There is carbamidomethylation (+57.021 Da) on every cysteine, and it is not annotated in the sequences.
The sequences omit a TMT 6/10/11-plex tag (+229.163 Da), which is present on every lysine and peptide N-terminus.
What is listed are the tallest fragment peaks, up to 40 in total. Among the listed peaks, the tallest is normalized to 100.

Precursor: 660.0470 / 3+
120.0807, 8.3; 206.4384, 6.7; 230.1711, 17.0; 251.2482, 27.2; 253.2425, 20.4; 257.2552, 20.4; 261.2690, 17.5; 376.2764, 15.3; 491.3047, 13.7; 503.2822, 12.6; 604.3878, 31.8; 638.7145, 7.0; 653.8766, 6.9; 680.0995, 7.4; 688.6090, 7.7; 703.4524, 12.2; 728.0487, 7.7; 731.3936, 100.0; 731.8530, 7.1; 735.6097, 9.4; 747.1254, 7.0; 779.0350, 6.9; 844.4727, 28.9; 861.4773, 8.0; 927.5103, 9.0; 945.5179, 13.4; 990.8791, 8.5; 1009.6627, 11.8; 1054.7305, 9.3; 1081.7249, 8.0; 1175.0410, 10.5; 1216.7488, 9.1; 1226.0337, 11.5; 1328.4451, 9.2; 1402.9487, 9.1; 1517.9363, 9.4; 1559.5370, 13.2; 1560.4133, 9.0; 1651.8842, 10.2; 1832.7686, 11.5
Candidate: SWIDITTTQVLDK (99%)
PTMs: only the fixed ones; Theoretical neutral mass: 1977.1188 Da; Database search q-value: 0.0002; Precursor neutral mass: 1977.119 Da
Annotated peaks: 376.2764: y(1)+ +K, 491.3047: y(2)+ +D, 604.3878: y(3)+ +L, 703.4524: y(4)+ +V, 503.2822: b(2)+ +SW, 731.3936: b(4)+ +ID, 844.4727: b(5)+ +I, 945.5179: b(6)+ +T, 927.5103: b(6)-H2O+, 230.1711: whole tag

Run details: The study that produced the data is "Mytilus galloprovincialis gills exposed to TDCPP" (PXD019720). This sample is of Mytilus galloprovincialis origin. Sample conditions: run type: fraction series; material: gills; mixed conditions: control, solvent control (acetone) and TDCPP 10 µg/L at 7 and 28 days; extract: high pH reversed-phase peptide fraction; fraction: fraction 6. Enzymatic digestion was performed using trypsin. The spectra were recorded on LTQ Orbitrap Elite.